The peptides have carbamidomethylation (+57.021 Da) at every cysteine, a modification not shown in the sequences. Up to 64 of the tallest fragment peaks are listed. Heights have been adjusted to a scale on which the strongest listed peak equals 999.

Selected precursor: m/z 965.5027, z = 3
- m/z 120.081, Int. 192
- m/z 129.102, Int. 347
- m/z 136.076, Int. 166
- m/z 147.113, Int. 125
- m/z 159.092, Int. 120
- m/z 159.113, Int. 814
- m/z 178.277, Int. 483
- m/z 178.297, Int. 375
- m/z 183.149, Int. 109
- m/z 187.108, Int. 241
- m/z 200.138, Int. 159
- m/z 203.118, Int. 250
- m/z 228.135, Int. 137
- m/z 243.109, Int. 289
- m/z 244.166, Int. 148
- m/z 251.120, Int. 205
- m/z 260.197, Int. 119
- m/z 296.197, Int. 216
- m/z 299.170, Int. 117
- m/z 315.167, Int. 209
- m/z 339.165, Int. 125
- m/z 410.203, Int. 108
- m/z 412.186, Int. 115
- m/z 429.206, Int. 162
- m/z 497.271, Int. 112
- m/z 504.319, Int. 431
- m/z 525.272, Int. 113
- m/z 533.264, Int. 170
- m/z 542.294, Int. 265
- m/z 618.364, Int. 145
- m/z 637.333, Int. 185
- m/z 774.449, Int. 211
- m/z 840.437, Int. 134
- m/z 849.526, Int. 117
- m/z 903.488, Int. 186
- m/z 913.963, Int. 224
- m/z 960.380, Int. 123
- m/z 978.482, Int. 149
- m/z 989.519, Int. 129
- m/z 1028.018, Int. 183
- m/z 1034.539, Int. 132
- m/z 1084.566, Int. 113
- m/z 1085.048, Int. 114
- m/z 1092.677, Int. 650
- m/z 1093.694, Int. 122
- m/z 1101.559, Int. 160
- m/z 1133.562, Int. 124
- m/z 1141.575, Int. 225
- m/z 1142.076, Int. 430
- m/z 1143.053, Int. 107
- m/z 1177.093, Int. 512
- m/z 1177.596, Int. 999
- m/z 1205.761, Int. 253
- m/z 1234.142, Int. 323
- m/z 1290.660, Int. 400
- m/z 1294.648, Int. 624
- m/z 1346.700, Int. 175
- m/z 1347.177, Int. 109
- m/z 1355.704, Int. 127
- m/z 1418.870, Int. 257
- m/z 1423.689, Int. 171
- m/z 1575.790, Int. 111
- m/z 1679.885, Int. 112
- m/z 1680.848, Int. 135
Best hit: SVQNLANLVEFGAKEPYMEGVNPFIK, probable
Modified residues: none
Formula: C132H204N32O39S
Calculated mass: 2893.4684 Da
Mass error: +6.2 ppm
Order taken from the database: S1-V2, G12-K14, P16-Y17, G20-V21, P23-F24
Fragment assignments: 120.08 [F immonium], 129.10 [y1-H2O], 136.08 [Y immonium], 147.11 [y1], 159.11 [a2], 187.11 [b2], 200.14 [internal AK], 228.14 [internal VQ], 243.11 [internal QN], 260.20 [y2], 299.17 [internal NLA], 315.17 [b3], 412.19 [b4-NH3], 429.21 [b4], 504.32 [y4], 525.27 [b5-NH3], 542.29 [b5], 618.36 [y5], 774.45 [y7], 840.44 [y15 2+], 903.49 [y8], 913.96 [y16 2+], 978.48 [y17 2+], 1028.02 [y18 2+], 1034.54 [y9], 1084.57 [y19 2+], 1141.58 [y20 2+], 1142.08 [y20 2+ isotope], 1177.09 [y21 2+], 1177.60 [y21 2+ isotope], 1290.66 [y23 2+], 1294.65 [y11], 1423.69 [y12], 1679.89 [b16-H2O], 1680.85 [b16-NH3]

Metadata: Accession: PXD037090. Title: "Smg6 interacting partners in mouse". The sample is from Mus musculus. Experimental condition: material: chromatoid body from testis; genotype: control (Smg6 floxed, Ngn3-Cre negative); extract: DDX4 immunoprecipitation (chromatoid body isolation). Protease used: trypsin. The mass spectrometer used was LTQ Orbitrap Elite, with HCD as the fragmentation method.